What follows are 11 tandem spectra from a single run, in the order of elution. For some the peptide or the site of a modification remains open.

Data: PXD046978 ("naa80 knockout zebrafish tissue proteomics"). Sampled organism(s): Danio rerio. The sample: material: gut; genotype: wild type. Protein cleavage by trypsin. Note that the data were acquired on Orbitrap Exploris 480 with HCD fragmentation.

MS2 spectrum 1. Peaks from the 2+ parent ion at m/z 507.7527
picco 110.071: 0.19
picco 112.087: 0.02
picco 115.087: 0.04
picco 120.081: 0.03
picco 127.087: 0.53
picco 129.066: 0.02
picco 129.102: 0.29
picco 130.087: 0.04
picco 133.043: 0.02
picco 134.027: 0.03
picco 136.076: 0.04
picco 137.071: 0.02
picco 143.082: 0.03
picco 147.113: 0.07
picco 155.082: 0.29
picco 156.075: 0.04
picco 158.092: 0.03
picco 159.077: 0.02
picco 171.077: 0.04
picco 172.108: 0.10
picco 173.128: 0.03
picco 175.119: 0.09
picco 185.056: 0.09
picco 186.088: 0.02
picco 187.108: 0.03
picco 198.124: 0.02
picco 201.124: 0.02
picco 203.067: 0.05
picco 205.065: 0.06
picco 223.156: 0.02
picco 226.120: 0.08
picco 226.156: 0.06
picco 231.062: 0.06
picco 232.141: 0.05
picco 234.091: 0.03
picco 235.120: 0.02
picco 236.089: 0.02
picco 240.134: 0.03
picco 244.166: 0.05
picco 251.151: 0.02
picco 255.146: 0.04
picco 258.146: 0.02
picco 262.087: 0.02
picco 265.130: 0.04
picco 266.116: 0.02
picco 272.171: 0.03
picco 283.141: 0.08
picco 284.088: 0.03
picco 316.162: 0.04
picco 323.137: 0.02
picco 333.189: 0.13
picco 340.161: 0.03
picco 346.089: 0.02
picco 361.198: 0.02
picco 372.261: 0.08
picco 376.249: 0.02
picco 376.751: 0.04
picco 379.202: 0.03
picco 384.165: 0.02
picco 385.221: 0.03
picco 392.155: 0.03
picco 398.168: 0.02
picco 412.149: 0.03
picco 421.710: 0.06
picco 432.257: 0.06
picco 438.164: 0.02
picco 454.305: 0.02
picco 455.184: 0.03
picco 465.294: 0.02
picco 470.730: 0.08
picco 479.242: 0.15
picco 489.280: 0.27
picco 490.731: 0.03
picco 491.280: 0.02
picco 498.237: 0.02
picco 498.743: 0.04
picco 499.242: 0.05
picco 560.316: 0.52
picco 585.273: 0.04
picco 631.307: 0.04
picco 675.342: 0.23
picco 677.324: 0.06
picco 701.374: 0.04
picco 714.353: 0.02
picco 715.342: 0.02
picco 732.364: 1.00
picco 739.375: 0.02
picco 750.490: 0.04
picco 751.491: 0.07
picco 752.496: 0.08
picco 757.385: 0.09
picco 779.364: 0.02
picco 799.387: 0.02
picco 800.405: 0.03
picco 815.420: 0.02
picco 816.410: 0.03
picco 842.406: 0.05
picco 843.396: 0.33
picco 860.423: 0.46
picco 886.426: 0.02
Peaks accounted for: 175.119: y1 +R; 232.141: y2 +G; 333.189: y3 +T; 432.257: y4 +V; 489.280: y5 +G; 560.316: y6 +A; 675.342: y7 +D; 732.364: y8 +G; 860.423: y9 +Q; 479.242: y10^2+ +P; 155.082: b2 +GP; 283.141: b3 +Q; 340.161: b4 +G; 158.092: y1-17; 316.162: y3-17; 714.353: y8-18; 715.342: y8-17; 842.406: y9-18; 843.396: y9-17; 421.710: y9-18^2+; 470.730: y10-17^2+; 137.071: b2-18; 265.130: b3-18; 266.116: b3-17; 323.137: b4-17; 438.164: b5-17; 127.087: a2; 255.146: a3; 498.743: precursor-18^2+; 499.242: precursor-17^2+; 129.066: AG internal; 159.077: TG internal; 173.128: VT-28 internal; 186.088: QG internal; 198.124: PQ-28 internal; 201.124: VT internal; 226.120: PQ internal; 240.134: GVT-18 internal; 258.146: GVT internal; 398.168: PQGD internal; 112.087: R-17 immonium
Best candidate: GPQGDAGVTGR
Conf.: 99%
Other contenders: none
Chemical formula: C40H67N15O16
Backbone bonds with an ion: 10 of 10
Observed mass: 1013.491 Da

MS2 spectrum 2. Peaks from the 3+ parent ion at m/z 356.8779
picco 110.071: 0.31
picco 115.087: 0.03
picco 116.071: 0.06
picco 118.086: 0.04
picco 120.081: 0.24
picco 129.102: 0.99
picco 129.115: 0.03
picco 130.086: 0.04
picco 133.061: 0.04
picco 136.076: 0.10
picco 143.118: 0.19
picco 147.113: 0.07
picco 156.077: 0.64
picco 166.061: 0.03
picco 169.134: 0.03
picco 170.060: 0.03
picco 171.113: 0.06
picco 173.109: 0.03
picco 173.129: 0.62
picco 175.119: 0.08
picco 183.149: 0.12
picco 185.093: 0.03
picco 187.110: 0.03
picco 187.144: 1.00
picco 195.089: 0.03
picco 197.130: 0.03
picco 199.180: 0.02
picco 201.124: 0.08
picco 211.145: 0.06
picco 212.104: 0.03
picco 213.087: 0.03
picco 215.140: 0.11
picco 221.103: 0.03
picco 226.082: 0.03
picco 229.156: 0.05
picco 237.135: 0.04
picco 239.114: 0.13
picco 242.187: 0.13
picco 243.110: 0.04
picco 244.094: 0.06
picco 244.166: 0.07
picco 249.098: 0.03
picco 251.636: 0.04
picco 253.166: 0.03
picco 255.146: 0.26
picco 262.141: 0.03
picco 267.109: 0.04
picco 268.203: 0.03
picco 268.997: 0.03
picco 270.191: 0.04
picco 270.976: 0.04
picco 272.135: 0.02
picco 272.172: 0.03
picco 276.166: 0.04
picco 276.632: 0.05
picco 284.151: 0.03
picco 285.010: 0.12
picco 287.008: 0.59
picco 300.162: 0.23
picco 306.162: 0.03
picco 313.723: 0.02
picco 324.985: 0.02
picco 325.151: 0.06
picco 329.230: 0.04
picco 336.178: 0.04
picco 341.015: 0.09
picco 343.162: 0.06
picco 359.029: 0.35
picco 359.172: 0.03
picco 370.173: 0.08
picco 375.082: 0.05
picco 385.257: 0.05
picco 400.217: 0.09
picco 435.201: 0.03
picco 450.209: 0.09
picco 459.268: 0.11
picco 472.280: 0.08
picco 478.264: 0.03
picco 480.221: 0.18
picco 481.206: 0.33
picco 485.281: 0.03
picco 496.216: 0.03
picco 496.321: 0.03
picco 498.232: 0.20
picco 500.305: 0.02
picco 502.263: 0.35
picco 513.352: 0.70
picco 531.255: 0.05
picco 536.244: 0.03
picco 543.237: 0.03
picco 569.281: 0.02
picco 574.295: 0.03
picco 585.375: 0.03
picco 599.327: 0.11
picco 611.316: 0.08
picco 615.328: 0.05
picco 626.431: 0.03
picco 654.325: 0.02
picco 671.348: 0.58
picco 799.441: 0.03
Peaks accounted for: 175.119: y1 +R; 459.268: y4 +GVQ; 574.295: y5 +D; 671.348: y6 +P; 336.178: y6^2+; 799.441: y7 +K; 485.281: y9^2+ +AV; 171.113: b2 +VA; 654.325: y6-17; 143.118: a2; 242.187: a3; 129.115: R immonium
Best candidate: VAVKPDGVQR
Conf.: 85%
Other contenders: none
Chemical formula: C46H81N15O14
Backbone bonds with an ion: 7 of 9
Observed mass: 1067.612 Da

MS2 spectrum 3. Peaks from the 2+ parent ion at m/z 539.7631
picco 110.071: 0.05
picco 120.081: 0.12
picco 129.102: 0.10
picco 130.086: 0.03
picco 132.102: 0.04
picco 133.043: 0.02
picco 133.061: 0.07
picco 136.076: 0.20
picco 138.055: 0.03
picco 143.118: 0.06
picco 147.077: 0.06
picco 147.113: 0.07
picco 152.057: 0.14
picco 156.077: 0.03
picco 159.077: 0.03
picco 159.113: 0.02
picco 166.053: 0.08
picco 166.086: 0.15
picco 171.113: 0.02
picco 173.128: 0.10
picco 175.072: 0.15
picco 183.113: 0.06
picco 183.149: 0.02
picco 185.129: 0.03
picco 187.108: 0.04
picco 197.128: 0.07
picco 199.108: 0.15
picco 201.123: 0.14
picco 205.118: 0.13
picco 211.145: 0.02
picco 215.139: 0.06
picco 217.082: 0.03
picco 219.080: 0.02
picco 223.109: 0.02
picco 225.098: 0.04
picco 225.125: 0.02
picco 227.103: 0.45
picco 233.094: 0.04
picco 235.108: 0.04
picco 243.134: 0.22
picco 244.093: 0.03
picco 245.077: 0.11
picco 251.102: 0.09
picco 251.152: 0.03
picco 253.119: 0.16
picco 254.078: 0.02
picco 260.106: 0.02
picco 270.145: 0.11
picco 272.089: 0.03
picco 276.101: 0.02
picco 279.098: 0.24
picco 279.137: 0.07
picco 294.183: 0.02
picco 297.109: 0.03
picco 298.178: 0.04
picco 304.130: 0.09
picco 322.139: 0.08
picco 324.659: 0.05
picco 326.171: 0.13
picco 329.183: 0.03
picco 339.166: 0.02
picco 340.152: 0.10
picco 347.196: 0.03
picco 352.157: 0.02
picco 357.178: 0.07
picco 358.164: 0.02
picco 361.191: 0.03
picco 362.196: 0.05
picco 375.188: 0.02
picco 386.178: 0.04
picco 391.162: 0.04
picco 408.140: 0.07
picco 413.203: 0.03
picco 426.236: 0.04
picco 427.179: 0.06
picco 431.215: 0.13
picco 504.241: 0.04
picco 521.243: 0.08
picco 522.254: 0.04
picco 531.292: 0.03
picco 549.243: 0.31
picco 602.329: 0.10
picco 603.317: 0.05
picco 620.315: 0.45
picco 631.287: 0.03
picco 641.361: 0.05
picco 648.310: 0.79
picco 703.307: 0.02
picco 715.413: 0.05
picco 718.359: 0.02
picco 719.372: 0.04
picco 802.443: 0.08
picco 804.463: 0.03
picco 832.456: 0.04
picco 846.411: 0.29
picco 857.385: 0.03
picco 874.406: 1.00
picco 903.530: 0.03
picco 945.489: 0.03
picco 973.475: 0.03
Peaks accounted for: 205.118: y2 +VS; 431.215: y4 +PE; 386.178: b3 +RDN; 549.243: b4 +Y; 648.310: b5 +V; 324.659: b5^2+; 874.406: b7 +PE; 973.475: b8 +V; 187.108: y2-18; 413.203: y4-18; 631.287: b5-17; 857.385: b7-17; 620.315: a5; 846.411: a7; 326.171: VPE internal; 136.076: Y immonium
Best candidate: RDNYVPEVS
Conf.: 95%
Other contenders: none
Chemical formula: C46H71N13O17
Backbone bonds with an ion: 5 of 8
Observed mass: 1077.512 Da

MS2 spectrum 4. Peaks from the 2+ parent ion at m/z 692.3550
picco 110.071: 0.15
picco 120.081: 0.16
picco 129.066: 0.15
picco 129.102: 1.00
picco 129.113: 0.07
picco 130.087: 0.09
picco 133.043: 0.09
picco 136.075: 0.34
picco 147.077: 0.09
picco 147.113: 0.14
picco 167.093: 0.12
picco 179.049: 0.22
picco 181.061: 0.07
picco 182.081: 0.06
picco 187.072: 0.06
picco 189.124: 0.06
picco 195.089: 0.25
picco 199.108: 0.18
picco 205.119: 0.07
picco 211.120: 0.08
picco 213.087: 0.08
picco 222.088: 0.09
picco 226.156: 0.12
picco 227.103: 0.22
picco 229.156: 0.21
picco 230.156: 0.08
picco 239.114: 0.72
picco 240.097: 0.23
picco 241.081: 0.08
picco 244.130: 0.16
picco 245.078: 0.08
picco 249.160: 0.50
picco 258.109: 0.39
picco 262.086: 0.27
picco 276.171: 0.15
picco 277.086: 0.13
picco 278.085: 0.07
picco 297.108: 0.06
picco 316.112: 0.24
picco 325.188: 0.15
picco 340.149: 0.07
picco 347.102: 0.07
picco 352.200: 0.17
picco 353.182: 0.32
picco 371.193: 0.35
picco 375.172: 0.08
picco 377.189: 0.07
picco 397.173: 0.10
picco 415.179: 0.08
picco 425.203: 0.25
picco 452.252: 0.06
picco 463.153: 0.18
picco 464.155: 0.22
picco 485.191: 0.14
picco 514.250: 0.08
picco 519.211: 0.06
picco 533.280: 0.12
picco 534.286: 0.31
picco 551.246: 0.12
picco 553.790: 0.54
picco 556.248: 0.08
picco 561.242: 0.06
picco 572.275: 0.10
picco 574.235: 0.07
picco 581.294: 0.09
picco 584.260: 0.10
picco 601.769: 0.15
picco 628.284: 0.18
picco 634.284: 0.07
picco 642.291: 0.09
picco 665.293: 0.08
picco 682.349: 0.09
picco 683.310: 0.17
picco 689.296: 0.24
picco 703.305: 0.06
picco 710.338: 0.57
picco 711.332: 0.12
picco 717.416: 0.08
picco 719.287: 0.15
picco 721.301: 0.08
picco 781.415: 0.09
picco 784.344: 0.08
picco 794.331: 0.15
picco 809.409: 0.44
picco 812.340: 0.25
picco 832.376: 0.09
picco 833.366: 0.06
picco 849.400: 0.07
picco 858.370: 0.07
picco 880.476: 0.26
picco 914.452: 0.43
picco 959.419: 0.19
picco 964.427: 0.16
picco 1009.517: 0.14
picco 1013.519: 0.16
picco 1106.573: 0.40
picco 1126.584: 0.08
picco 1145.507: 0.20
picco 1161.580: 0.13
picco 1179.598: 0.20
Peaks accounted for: 205.119: y2 +VS; 689.296: y6; 914.452: y8 +PK; 1013.519: y9 +V; 1126.584: y10 +I; 258.109: b2 +EQ; 371.193: b3 +I; 1179.598: b10; 574.235: y5-18; 240.097: b2-18; 241.081: b2-17; 353.182: b3-18; 452.252: b4-18; 1161.580: b10-18; 581.294: b10-18^2+
Best candidate: EQIVPKPEEEVS
Conf.: 80%
Other contenders: none
Observed mass: 1382.695 Da

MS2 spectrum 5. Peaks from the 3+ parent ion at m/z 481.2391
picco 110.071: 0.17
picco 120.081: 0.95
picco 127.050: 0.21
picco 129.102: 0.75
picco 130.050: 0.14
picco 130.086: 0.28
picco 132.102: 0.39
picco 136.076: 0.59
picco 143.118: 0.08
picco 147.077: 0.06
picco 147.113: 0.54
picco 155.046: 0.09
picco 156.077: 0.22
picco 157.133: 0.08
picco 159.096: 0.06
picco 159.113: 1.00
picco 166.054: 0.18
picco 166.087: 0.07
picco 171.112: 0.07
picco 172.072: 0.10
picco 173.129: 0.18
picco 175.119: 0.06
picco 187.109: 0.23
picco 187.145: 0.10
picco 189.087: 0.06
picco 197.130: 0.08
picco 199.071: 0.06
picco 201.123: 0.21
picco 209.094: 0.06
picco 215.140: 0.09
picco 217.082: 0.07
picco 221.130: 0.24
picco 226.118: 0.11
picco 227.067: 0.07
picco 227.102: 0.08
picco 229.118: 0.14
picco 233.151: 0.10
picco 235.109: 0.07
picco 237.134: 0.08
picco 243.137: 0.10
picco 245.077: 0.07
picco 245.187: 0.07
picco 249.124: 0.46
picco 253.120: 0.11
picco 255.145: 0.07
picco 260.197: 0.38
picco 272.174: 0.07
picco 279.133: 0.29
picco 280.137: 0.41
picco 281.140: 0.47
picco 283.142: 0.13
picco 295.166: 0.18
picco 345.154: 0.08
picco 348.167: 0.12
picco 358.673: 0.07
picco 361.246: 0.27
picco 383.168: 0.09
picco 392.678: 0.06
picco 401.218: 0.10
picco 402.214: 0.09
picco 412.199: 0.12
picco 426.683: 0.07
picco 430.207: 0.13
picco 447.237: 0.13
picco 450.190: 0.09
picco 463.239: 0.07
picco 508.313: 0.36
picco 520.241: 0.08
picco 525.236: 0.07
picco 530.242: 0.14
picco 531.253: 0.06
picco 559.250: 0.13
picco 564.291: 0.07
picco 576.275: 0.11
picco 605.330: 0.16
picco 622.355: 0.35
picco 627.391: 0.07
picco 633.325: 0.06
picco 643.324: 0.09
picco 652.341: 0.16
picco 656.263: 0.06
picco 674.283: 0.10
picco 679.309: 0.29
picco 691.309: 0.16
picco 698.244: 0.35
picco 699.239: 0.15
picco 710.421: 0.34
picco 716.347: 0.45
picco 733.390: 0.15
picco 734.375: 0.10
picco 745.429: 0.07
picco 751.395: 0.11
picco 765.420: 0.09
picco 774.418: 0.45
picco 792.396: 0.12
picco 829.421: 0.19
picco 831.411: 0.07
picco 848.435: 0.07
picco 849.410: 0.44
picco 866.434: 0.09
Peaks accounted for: 147.113: y1 +K; 260.197: y2 +L; 361.246: y3 +T; 508.313: y4 +F; 622.355: y5 +N; 751.395: y6 +E; 866.434: y7 +D; 172.072: b2 +GN; 447.237: b4 +KF; 576.275: b5 +E; 691.309: b6 +D; 129.102: y1-18; 130.086: y1-17; 605.330: y5-17; 733.390: y6-18; 734.375: y6-17; 849.410: y7-17; 155.046: b2-17; 283.142: b3-17; 430.207: b4-17; 559.250: b5-17; 674.283: b6-17; 272.174: a3; 520.241: KFED internal; 120.081: F immonium
Best candidate: GNKFEDENFTLK
Conf.: 99%
Other contenders: none
Chemical formula: C64H96N16O22
Backbone bonds with an ion: 9 of 11
Observed mass: 1440.695 Da

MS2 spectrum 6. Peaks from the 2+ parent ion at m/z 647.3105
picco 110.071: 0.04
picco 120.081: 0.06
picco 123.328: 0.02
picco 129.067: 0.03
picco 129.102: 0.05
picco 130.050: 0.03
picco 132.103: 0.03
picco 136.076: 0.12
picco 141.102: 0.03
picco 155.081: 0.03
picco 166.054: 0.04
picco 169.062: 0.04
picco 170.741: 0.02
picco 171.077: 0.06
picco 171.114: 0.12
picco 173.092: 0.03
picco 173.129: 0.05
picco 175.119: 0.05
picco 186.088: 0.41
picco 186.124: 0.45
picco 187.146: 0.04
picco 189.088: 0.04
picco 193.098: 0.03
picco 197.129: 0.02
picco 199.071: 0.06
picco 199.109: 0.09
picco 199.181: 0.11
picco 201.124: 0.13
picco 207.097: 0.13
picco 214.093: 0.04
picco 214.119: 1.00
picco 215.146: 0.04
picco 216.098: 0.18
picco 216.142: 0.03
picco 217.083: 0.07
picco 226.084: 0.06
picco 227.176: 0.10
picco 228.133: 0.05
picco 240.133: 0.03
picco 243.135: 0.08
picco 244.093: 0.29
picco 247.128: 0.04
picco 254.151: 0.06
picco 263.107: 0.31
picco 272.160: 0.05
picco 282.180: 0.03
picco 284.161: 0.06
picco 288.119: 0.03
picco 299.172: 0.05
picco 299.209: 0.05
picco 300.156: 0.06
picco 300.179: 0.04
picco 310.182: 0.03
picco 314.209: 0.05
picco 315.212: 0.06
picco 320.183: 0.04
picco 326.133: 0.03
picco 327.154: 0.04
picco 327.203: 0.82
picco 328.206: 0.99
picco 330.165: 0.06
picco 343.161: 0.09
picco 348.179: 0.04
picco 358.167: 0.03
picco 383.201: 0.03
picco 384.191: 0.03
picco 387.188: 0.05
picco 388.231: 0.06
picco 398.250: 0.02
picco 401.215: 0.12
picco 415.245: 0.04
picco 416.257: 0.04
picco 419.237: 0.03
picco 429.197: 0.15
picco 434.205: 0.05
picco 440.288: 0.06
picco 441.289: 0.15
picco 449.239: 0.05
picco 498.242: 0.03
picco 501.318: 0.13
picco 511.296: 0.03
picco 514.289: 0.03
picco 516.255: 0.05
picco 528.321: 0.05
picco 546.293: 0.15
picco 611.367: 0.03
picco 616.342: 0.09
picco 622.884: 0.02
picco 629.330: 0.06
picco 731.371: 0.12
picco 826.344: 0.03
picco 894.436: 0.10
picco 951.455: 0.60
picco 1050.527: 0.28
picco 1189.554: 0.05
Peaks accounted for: 175.119: y1 +R; 388.231: y4 +GGV; 501.318: y5 +I; 616.342: y6 +D; 731.371: y7 +D; 894.436: y8 +Y; 951.455: y9 +G; 1050.527: y10 +V; 244.093: b2 +NE; 343.161: b3 +V; 226.084: b2-18; 326.133: b3-17; 216.098: a2; 214.119: GGV internal; 228.133: IGG internal; 327.203: IGGV internal; 136.076: Y immonium
Best candidate: NEVGYDDIGGVR
Conf.: 99%
Other contenders: none
Chemical formula: C54H84N16O21
Backbone bonds with an ion: 8 of 11
Observed mass: 1292.606 Da

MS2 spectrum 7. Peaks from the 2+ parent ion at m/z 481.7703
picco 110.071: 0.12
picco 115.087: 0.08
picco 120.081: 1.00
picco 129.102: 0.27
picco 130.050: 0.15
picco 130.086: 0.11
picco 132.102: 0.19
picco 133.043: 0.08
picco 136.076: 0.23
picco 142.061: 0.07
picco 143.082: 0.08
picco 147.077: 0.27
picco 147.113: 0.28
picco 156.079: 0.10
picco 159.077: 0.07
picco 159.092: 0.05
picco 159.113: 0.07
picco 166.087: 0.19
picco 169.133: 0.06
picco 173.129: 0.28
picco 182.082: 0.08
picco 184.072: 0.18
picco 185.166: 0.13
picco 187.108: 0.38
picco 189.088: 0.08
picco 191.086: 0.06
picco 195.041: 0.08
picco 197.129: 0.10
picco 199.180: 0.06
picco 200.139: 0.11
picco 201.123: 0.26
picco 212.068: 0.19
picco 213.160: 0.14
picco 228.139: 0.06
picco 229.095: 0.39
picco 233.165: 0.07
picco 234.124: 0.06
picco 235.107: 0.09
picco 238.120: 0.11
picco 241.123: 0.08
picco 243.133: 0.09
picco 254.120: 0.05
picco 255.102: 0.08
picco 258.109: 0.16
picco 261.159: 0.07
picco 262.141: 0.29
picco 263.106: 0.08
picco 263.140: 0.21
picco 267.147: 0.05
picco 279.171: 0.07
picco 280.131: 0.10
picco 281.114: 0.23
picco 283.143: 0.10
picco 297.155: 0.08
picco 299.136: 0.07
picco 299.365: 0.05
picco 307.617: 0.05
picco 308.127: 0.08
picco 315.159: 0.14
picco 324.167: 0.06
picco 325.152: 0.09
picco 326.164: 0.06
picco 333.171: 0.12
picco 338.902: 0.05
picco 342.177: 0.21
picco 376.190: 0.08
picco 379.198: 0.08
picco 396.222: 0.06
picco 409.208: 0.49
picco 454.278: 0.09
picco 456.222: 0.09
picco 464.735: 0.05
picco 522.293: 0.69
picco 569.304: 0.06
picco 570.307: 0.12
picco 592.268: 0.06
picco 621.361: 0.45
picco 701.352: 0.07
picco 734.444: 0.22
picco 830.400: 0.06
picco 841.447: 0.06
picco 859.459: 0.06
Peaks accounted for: 147.113: y1 +K; 262.141: y2 +D; 409.208: y3 +F; 522.293: y4 +L; 621.361: y5 +V; 734.444: y6 +L; 229.095: b2 +NN; 342.177: b3 +L; 129.102: y1-18; 130.086: y1-17; 212.068: b2-17; 324.167: b3-18; 325.152: b3-17; 120.081: F immonium
Best candidate: NNLVLFDK
Conf.: 99%
Other contenders: none
Chemical formula: C44H71N11O13
Backbone bonds with an ion: 6 of 7
Observed mass: 961.526 Da

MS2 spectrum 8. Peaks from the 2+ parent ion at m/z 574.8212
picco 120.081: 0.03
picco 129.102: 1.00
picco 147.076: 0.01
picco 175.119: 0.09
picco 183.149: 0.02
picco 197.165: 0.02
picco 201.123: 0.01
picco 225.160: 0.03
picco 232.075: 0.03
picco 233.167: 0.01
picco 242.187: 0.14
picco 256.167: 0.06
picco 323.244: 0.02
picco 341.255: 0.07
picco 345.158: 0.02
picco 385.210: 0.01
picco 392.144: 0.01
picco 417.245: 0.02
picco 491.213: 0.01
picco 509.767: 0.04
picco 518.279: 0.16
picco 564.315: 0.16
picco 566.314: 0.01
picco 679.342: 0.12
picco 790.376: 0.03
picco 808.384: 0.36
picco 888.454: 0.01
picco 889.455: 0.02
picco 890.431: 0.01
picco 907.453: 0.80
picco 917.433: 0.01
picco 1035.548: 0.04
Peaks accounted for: 175.119: y1 +R; 417.245: y3 +LE; 564.315: y4 +F; 679.342: y5 +D; 808.384: y6 +E; 907.453: y7 +V; 1035.548: y8 +K; 518.279: y8^2+; 242.187: b2 +LK; 341.255: b3 +V; 790.376: y6-18; 890.431: y7-17; 509.767: y8-17^2+; 225.160: b2-17; 323.244: b3-18; 392.144: EDF internal; 491.213: VEDF internal; 120.081: F immonium
Best candidate: LKVEDFLER
Conf.: 99%
Other contenders: none
Chemical formula: C52H85N13O16
Backbone bonds with an ion: 7 of 8
Observed mass: 1147.628 Da

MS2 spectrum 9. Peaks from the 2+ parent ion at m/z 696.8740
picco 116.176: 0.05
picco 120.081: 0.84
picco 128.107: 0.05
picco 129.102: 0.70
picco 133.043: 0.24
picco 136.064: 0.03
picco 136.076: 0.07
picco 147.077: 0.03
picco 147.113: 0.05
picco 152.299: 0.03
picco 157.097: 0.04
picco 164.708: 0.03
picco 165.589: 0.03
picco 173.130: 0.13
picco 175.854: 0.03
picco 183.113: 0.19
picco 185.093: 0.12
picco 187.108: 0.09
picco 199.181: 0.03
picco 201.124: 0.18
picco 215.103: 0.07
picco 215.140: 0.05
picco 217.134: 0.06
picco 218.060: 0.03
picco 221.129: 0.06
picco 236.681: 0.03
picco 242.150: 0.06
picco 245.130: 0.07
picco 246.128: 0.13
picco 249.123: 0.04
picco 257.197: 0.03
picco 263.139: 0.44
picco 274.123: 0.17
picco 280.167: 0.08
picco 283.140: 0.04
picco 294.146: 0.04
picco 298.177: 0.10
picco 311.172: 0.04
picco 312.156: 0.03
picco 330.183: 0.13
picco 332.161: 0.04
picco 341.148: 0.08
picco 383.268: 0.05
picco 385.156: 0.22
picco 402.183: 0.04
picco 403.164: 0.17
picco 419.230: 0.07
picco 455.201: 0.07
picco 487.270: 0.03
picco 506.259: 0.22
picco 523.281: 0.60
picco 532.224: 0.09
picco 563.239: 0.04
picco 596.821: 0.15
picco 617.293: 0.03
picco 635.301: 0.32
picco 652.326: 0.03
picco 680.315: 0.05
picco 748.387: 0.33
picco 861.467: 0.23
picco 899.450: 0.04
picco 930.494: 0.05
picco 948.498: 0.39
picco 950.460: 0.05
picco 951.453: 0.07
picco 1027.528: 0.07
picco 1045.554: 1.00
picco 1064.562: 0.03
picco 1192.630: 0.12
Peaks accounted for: 147.113: y1 +K; 419.230: y5; 506.259: y6 +S; 635.301: y7 +E; 748.387: y8 +I; 861.467: y9 +L; 948.498: y10 +S; 1045.554: y11 +P; 523.281: y11^2+; 1192.630: y12 +F; 596.821: y12^2+; 201.124: b2 +VT; 129.102: y1-18; 617.293: y7-18; 930.494: y10-18; 183.113: b2-18; 330.183: b3-18; 173.130: a2; 157.097: PS-28 internal; 185.093: PS internal; 217.134: FP-28 internal; 221.129: TF-28 internal; 245.130: FP internal; 249.123: TF internal; 280.167: PSL-18 internal; 298.177: PSL internal; 332.161: FPS internal; 120.081: F immonium
Best candidate: VTFPSLIESGSGAK
Conf.: 99%
Other contenders: none
Chemical formula: C62H101N15O21
Backbone bonds with an ion: 9 of 13
Observed mass: 1391.733 Da

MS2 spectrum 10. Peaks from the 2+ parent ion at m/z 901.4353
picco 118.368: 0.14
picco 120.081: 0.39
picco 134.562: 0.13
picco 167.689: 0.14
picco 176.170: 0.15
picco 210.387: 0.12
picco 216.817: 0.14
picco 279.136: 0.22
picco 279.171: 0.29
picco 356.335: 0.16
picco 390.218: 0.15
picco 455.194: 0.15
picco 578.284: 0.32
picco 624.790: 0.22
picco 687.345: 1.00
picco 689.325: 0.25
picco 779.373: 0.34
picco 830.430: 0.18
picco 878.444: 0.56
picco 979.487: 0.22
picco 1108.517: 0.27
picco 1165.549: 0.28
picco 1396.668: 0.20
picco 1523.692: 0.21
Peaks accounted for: 279.171: y2 +FI; 779.373: b7; 878.444: b8 +V; 979.487: b9 +T; 1108.517: b10 +E; 1165.549: b11 +G; 1523.692: b14 +TEQ; 624.790: b12-18^2+; 689.325: b13-18^2+; 120.081: F immonium
Best candidate: LGEHNIDVTEGTEQFI
Conf.: 90%
Other contenders: none
Chemical formula: C78H120N20O29
Backbone bonds with an ion: 6 of 15
Observed mass: 1800.856 Da

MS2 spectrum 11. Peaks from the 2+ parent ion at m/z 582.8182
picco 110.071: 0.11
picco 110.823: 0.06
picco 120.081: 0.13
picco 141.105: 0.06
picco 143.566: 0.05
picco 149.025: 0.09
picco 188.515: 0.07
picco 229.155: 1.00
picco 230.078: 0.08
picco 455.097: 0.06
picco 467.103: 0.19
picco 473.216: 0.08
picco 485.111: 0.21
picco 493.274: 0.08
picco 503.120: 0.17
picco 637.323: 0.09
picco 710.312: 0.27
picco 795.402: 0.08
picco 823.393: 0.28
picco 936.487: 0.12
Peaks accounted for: 229.155: y2 +PL; 230.078: b2 +DN; 710.312: b6; 823.393: b7 +L; 936.487: b8 +L; 795.402: a7; 110.071: H immonium
Best candidate: DNTIEHLLPL
Conf.: 80%
Other contenders: none
Observed mass: 1163.622 Da